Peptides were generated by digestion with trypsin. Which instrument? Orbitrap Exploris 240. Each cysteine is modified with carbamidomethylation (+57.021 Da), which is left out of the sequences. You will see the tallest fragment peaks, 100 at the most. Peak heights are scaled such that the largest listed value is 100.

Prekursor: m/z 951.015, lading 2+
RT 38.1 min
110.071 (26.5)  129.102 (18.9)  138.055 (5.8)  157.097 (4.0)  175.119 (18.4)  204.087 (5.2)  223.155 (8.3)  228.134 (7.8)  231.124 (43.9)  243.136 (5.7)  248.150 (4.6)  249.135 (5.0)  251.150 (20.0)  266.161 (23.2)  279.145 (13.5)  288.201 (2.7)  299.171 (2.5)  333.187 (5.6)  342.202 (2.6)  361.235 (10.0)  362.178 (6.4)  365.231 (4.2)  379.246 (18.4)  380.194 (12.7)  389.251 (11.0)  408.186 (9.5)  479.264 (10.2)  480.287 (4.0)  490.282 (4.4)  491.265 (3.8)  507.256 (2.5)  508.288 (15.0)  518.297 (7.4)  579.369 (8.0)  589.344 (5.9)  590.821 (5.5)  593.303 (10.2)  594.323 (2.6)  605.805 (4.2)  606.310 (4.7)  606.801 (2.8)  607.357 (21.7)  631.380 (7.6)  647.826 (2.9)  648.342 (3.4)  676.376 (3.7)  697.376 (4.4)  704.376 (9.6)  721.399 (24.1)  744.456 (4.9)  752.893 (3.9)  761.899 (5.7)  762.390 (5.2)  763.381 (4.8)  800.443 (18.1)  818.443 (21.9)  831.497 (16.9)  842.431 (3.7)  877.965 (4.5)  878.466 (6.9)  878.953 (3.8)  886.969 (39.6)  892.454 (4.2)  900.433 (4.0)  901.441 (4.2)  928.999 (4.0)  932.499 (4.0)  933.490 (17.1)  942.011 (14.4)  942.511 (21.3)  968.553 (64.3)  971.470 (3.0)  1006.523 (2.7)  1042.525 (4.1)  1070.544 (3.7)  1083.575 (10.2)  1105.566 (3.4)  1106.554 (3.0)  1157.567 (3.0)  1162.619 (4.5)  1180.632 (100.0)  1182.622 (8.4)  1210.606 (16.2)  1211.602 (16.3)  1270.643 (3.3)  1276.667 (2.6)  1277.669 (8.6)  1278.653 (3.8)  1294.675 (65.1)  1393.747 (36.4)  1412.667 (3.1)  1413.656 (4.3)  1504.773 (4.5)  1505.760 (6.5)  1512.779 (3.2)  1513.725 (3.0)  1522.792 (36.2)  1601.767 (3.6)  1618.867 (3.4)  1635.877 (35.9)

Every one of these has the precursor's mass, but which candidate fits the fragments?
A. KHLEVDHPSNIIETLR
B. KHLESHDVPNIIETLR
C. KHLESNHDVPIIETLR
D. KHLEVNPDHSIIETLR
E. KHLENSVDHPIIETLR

KHLEVNPDHSIIETLR, choice D.

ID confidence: 99%
Peak labels:
y(10) 1180.632
y(11) 1294.675
y(8) 968.553
y(15)++ 886.969
y(12) 1393.747
y(13) 1522.792
y(14) 1635.877
H immonium 110.071
b(6) 721.399
b(2) 266.161
b(5) 607.357
prec-NH3++ 942.511
int. HL 251.150
y(1) 175.119
b(3) 379.246
b(7)-H2O 800.443
b(8) 933.490
y(7) 831.497
b(4) 508.288
prec-H2O++ 942.011
int. HLE 380.194
y(3) 389.251
y(9) 1083.575
int. HLEV 479.264
b(3)-H2O 361.235
b(6)-NH3 704.376
int. HL-CO 223.155
y(5) 631.380
y(4) 518.297
y(15)-H2O++ iso1 878.466
y(13)-NH3 1505.760
b(5)-H2O 589.344
y(13)++ 761.899
int. LE 243.136
y(10)++ 590.821
b(2)-NH3 249.135
y(6) 744.456
b(2)-H2O 248.150
y(13)-H2O 1504.773
y(15)-H2O++ 877.965
y(10)-H2O 1162.619
b(4)-H2O 490.282
y(12)++ 697.376
y(13)-H2O++ 752.893
b(4)-NH3 491.265
b(9) 1070.544
b(11) 1270.643
b(13) 1512.779
b(10) 1157.567
y(2) 288.201
y(11)-H2O 1276.667
int. LEV 342.202